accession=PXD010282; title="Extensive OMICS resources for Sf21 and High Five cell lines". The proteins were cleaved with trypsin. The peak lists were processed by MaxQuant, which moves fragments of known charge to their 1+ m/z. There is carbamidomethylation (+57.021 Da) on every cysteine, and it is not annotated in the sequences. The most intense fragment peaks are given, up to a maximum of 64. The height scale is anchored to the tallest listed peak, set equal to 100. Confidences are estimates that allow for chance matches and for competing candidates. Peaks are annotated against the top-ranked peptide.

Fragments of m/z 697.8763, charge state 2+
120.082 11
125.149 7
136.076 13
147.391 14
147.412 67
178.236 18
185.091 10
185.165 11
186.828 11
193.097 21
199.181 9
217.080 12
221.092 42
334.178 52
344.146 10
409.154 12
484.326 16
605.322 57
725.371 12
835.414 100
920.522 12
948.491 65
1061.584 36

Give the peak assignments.
F immonium (120.08), Y immonium (136.08), a2 (193.10), b2 (221.09), b3 (334.18), y4 (605.32), y6 (835.41), y7 (948.49), y8 (1061.58)

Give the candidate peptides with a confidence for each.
{"GYLLLTEPWFR": 0.99}

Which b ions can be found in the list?
b2 and b3.

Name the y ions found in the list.
y4, y6, y7 and y8.

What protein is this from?
Bleomycin hydrolase (LOC113502864, A0A7E5WI75, Trichoplusia ni), residues 430 to 440.